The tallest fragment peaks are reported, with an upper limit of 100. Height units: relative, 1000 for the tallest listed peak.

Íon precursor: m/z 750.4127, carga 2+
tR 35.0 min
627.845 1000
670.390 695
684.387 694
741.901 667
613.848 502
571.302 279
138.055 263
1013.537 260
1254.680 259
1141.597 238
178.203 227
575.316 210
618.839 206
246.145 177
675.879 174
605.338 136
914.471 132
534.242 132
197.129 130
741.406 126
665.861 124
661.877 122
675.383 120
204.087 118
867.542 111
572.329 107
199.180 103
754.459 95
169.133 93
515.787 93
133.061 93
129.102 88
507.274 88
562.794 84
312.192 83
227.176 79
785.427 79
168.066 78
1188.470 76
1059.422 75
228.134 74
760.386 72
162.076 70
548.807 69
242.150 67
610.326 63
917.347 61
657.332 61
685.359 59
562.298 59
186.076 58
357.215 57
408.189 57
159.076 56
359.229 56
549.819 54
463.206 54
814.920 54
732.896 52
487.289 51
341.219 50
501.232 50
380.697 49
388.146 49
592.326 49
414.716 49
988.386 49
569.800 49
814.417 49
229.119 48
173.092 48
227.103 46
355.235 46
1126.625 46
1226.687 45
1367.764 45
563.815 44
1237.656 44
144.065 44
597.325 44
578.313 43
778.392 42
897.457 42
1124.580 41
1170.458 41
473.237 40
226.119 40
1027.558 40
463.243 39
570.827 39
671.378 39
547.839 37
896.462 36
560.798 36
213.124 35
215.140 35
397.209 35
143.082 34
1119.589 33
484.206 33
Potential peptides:
1. ASDNLRKEVQLIN | 99%
Monoisotopic mass: 1498.8104 Da
Intensity explained: 52%
Bond coverage: 10 of 12
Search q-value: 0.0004
Source protein: Uncharacterized protein (LOC112291799, A0A2K1JIX3)
Order taken from the database: A1-S2, D3-N4
Explained peaks: 133.061: y1; 159.076: b2; 199.180: int(LI-CO); 227.176: int(LI); 228.134: y2-H2O; 229.119: y2-NH3; 242.150: int(QL); 246.145: y2; 341.219: y3-H2O; 355.235: int(QLI); 357.215: int(KEV); 359.229: y3; 388.146: b4; 473.237: a5; 484.206: b5-NH3; 487.289: y4; 501.232: b5; 507.274: b9^2+; 547.839: y9-H2O^2+; 562.298: b10-H2O^2+; 562.794: b10-NH3^2+; 571.302: b10^2+; 618.839: b11-H2O^2+; 627.845: b11^2+; 657.332: b6; 671.378: y11^2+; 675.383: b12-H2O^2+; 675.879: b12-NH3^2+; 684.387: b12^2+; 741.406: precursor-H2O^2+; 741.901: precursor-NH3^2+; 785.427: b7; 896.462: b8-H2O; 914.471: b8; 1013.537: b9; 1124.580: b10-NH3; 1141.597: b10; 1226.687: a11; 1237.656: b11-NH3; 1254.680: b11; 1367.764: b12

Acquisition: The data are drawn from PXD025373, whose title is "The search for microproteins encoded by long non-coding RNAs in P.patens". The sample was obtained from Physcomitrium patens. The sample: material: gametophore; extract: endogenous peptides. The peptides went into the measurement without being digested by a protease. Note that the data were acquired on Q Exactive HF with HCD fragmentation.